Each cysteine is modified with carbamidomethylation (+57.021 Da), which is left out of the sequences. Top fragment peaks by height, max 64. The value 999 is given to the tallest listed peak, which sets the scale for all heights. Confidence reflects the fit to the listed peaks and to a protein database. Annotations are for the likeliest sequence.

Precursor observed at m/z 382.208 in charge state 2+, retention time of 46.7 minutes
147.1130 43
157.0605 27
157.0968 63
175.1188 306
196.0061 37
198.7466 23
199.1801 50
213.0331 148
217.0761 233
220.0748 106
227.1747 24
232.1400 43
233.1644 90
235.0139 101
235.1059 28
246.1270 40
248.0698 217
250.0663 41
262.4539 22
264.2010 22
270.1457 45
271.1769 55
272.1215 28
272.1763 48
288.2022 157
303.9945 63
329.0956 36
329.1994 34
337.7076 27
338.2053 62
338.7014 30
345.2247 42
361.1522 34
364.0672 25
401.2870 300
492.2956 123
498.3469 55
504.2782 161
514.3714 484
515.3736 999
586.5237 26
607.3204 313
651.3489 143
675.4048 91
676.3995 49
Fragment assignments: 157.0968 b2; 175.1188 y1; 232.1400 y2; 272.1215 b3; 345.2247 y3; 492.2956 y4; 607.3204 y5
Putative peptide: GVDFIGR (confidence 0.99)
Formula: C34H54N10O10
Monoisotopic mass: 762.4024 Da
Backbone bonds with an ion: 5 of 6
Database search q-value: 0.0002
Neutral mass: 762.401 Da
Residues whose order the peaks leave open: G1-V2

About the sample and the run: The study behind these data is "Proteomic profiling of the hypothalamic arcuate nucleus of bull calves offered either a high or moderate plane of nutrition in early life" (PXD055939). The sample originates from Bos taurus. The study asks how a high versus moderate plane of nutrition from 2 to 12 weeks of age affects the proteome of the hypothalamic arcuate nucleus in dairy bull calves, in the context of earlier reproductive development. Arcuate nucleus tissue was collected at 12 weeks of age from calves in both diet groups and analysed by label-free proteomics, alongside miRNA and mRNA sequencing. Cleaved with trypsin. How were the spectra acquired? On Q Exactive HF, using HCD.